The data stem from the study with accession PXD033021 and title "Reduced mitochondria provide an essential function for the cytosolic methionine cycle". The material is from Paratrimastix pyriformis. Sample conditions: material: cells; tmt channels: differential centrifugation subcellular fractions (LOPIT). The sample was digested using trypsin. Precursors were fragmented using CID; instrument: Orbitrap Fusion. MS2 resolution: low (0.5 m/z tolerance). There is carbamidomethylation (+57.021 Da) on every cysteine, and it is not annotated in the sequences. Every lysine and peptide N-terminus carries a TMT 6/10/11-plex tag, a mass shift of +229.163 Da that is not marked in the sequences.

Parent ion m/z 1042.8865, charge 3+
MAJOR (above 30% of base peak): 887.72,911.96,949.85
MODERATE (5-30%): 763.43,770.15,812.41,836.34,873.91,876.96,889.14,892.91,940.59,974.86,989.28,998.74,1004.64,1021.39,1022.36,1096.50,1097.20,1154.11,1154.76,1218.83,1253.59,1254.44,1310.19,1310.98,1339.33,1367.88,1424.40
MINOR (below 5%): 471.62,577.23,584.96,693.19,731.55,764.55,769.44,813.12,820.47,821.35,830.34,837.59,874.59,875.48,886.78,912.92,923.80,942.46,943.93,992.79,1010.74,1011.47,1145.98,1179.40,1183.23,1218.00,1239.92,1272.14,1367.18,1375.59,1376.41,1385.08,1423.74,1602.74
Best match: EPEKPKEPEPVEDDGAALGGLFD (0.99)
Formula: C131[13C]12H223N28[15N]3O46
Monoisotopic mass: 3125.6377 Da
Precursor error: -0.0 ppm
Bond coverage: 11 of 22
Observed mass: 3125.638 Da
Peak assignments: 763.43 y8, 820.47 y9, 1179.40 y12, 1375.59 y14, 942.46 b4, 876.96 b9^2+, 974.86 b11^2+, 1154.11 b14^2+, 1253.59 b17^2+, 836.34 b17^3+, 1310.19 b18^2+, 873.91 b18^3+, 892.91 b19^3+, 1367.18 b20^2+, 911.96 b20^3+, 1423.74 b21^2+, 949.85 b21^3+, 998.74 b22^3+, 764.55 y8 isotope, 1376.41 y14 isotope